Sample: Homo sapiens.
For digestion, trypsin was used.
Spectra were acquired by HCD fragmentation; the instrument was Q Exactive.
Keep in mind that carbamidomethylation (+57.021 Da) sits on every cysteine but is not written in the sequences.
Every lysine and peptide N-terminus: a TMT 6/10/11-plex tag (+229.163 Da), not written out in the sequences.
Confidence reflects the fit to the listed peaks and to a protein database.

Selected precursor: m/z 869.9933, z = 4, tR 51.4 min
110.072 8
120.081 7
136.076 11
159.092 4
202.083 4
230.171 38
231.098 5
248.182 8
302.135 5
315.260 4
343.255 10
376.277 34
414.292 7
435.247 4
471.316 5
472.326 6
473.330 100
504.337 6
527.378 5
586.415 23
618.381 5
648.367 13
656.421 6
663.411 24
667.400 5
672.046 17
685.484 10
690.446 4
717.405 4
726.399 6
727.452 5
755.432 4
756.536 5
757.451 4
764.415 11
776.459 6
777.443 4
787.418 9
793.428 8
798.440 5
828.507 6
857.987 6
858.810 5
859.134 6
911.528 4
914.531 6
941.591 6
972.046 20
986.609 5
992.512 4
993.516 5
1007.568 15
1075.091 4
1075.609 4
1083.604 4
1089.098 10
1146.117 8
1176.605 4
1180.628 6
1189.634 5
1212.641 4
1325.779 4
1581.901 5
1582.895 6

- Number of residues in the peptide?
  24 residues long.

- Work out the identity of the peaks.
  110.07 Imm-H
120.08 Imm-F
136.08 Imm-Y
202.08 int NS
230.17 intact tag
231.10 int TE
302.14 int TEA
315.26 a1+
343.26 b1+
376.28 y1+
435.25 b5++
471.32 b2+
473.33 y2+
586.42 y3+
618.38 b3+
648.37 b12+++
663.41 b7++
672.05 b13+++
685.48 y4+
726.40 b14+++
764.42 b15+++
776.46 b9++
793.43 b16+++
857.99 b10++
914.53 b11++
972.05 b12++
986.61 y7+
1007.57 b13++
1089.10 b14++
1146.12 b15++
1180.63 b16-H2O++
1189.63 b16++

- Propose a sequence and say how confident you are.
  IQFHNVKPEYLDAYNSLTEAVLPK
Assignment confidence: 99%
Probably co-isolated: LALETALMYGAK (2+), giving b2+ 414.29, y3+ 504.34, b3+ 527.38, b4+ 656.42, y4+ 667.40, y5+ 798.44, b6+ 828.51, y6+ 911.53, b7+ 941.59, y8+ 1083.60